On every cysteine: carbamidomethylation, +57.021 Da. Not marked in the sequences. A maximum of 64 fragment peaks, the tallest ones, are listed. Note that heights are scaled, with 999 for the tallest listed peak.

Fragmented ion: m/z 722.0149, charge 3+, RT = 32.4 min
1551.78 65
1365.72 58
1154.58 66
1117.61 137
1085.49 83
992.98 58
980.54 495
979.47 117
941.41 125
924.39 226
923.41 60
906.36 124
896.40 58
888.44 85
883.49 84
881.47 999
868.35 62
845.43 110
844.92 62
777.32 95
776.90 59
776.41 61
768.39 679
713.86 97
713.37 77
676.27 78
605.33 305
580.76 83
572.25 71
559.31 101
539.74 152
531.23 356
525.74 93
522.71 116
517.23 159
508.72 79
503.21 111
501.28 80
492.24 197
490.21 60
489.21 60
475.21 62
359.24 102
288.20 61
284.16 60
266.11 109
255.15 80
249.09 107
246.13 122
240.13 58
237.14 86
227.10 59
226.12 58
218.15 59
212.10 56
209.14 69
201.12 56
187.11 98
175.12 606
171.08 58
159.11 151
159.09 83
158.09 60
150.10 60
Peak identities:
| m/z | ion |
|---|---|
| 881.47 | y7 |
| 768.39 | y6 |
| 175.12 | y1 |
| 980.54 | y8 |
| 605.33 | y5 |
| 492.24 | y4 |
| 1117.61 | y9 |
| 979.47 | y17-NH3 2+ |
| 845.43 | y14 2+ iso1 |
| 559.31 | y9 2+ |
| 237.14 | int. HV |
| 888.44 | y15 2+ |
| 209.14 | int. HV-CO |
| 1551.78 | y13 |
| 844.92 | y14 2+ |
| 475.21 | y4-NH3 |
| 158.09 | y1-NH3 |
| 1365.72 | y11 |
Call: [Acetyl]-M[Oxidation]QASHGETFHVLYLTTDR
Confidence in the match: high
Other candidates: none
Precursor error: +8.0 ppm
Source protein: Semaphorin-7A (SEMA7A, O75326)
Location: 416-433
Protein's organism: Homo sapiens
Order not fixed by the main ion series: M1-A3, G6-E7, T8-F9, T15-D17

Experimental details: The sample comes from Homo sapiens. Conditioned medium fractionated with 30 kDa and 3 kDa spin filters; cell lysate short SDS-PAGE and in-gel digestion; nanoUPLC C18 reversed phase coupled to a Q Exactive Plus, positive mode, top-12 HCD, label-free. For digestion, trypsin was used. Ion dissociation was performed by HCD.